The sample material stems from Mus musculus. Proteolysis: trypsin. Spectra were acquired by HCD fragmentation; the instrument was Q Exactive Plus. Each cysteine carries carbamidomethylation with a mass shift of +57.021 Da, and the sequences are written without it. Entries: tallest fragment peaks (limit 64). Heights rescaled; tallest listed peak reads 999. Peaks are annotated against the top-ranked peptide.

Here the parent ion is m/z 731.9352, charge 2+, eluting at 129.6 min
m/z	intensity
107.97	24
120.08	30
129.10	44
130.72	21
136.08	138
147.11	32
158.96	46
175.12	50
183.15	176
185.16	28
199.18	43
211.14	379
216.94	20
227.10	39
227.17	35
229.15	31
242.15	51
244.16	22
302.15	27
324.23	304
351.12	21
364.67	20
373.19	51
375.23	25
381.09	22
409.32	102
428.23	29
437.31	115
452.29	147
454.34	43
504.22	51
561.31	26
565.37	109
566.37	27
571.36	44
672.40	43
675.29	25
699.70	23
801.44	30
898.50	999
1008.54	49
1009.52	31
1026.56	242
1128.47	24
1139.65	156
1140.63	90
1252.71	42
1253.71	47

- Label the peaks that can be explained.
  m/z 175.12: y1 +R
m/z 375.23: y3 +SL
m/z 571.36: y5 +PV
m/z 672.40: y6 +T
m/z 801.44: y7 +E
m/z 898.50: y8 +P
m/z 1026.56: y9 +Q
m/z 1139.65: y10 +L
m/z 1252.71: y11 +L
m/z 211.14: b2 +LP
m/z 324.23: b3 +L
m/z 437.31: b4 +L
m/z 565.37: b5 +Q
m/z 1008.54: y9-H2O
m/z 1009.52: y9-NH3
m/z 561.31: y10-H2O²⁺
m/z 183.15: a2
m/z 409.32: a4
m/z 199.18: internal LL-CO
m/z 227.10: internal PE
m/z 227.17: internal LL
m/z 242.15: internal LQ
m/z 1253.71: y11 13C

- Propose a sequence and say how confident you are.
  LPLLQPETPVSLR [near certain, 99%]